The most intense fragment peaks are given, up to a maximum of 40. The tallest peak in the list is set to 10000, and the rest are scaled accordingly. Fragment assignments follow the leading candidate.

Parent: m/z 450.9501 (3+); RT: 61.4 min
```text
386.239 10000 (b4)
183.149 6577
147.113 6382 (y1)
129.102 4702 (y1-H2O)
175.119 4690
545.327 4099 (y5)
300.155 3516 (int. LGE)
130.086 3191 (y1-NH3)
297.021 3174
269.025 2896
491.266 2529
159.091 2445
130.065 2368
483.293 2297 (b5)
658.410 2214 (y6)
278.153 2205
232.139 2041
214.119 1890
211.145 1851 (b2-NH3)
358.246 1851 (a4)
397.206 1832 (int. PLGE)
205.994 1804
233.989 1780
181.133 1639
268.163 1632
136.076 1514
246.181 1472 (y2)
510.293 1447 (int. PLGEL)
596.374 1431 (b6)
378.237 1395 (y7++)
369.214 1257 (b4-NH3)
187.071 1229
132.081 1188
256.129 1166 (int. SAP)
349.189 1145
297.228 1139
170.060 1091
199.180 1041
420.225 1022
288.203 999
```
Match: KVSAPLPLGELVK
P(correct): 99%
Molecular formula: C63H111N15O17
Calculated mass: 1349.8282 Da
Precursor error: +0.2 ppm
Explained intensity: 51%
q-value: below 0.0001
Taxon: Priestia megaterium

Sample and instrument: Species: Priestia megaterium NBRC 15308 = ATCC 14581. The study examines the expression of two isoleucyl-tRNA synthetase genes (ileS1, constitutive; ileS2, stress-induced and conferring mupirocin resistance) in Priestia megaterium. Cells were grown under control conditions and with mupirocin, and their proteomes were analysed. Experimental condition: strain: NBRC 15308 (ATCC 14581). Enzyme used for proteolysis: trypsin. Spectra from Q Exactive.